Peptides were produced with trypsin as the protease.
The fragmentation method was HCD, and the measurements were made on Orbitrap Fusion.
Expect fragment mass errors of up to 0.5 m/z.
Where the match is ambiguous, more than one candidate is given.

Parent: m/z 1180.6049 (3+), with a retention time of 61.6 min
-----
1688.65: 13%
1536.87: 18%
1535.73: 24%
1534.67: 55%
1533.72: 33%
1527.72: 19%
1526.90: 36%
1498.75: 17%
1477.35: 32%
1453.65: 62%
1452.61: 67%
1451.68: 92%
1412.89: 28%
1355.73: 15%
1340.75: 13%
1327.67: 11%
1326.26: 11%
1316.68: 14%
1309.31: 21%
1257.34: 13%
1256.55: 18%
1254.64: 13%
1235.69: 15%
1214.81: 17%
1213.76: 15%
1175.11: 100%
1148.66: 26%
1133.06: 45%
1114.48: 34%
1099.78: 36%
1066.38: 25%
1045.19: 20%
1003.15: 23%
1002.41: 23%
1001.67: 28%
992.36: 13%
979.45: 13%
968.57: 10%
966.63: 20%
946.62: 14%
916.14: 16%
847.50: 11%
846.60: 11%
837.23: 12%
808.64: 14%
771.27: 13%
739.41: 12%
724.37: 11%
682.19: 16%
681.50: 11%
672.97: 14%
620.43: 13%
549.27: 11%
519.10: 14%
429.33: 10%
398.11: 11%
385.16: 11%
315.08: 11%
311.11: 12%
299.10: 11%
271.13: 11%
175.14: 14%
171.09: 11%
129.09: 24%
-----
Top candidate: LMDKVENGNIILHTNRTLEEVTGDQMGVTGVR
Posterior probability: 90%
Other candidates: -
Monoisotopic mass: 3538.7872 Da | Error: +1.6 ppm | Explained intensity: 17% | Cleavages seen: 7 of 31 | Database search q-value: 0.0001 | Neutral mass: 3538.793 Da | Stretches of unproven order: L1-K4, V5-E6, N9-I10, H13-V31
Ion assignments:
175.14: y1
1213.76: y22++
1327.67: y24++
1355.73: y25++
1412.89: y26++
1526.90: y28++
1114.48: b10
1340.75: b12
966.63: b17-H2O++
739.41: b13++ or y14++
846.60: y16++ or b15++
1477.35: y27++ or y14